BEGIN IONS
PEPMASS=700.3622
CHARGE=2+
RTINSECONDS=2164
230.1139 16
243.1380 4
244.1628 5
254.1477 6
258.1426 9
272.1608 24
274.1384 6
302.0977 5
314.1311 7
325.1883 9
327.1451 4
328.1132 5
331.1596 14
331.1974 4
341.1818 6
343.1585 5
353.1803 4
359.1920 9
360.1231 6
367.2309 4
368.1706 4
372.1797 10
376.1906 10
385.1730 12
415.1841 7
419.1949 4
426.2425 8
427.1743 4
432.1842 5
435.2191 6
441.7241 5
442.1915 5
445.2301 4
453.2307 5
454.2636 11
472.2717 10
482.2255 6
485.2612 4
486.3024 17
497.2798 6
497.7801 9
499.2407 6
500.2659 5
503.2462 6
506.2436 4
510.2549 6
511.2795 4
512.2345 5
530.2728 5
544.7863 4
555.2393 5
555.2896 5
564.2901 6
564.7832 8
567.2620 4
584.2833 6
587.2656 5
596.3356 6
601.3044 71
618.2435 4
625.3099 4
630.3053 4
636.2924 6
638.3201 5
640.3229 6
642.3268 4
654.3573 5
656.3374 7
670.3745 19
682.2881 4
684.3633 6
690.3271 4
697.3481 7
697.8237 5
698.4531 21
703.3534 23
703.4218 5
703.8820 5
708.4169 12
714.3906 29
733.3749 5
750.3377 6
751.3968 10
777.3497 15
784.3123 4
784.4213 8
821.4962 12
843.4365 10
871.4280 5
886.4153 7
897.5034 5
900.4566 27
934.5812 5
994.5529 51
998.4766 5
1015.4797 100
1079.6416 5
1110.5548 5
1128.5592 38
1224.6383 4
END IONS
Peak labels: {"a(3)": 244.1628, "b(3)-H2O": 254.1477, "b(3)": 272.1608, "internal N[Deamidated]GE": 302.0977, "b(4)-H2O": 367.2309, "y(3)": 376.1906, "internal LN[Deamidated]GE": 415.1841, "y(8)-H2O^2": 441.7241, "y(9)-H2O^2": 499.2407, "b(5)": 500.2659, "y(10)^2": 564.7832, "y(5)-NH3": 584.2833, "y(5)": 601.3044, "y(6)": 714.3906, "y(7)": 843.4365, "y(8)": 900.4566, "y(9)": 1015.4797, "y(10)-H2O": 1110.5548, "y(10)": 1128.5592, "y(11)-NH3": 1224.6383}
Sequence: SAILN[Deamidated]GELPQNSR
Confidence in the match: confident, 99%
Runners-up: none
Modifications: deamidation on N5 | Mass error: -0.3 ppm | Matched intensity: 38% | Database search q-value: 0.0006 | Precursor neutral mass: 1398.710 Da | Order taken from the database: S1-I3, P9-Q10, N11-R13

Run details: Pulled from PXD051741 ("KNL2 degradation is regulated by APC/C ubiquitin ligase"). Source species: Arabidopsis thaliana. Sample details: extract: IgG bead affinity purification, in-gel tryptic digest. The enzyme used for digestion was trypsin. Instrument of acquisition: maXis.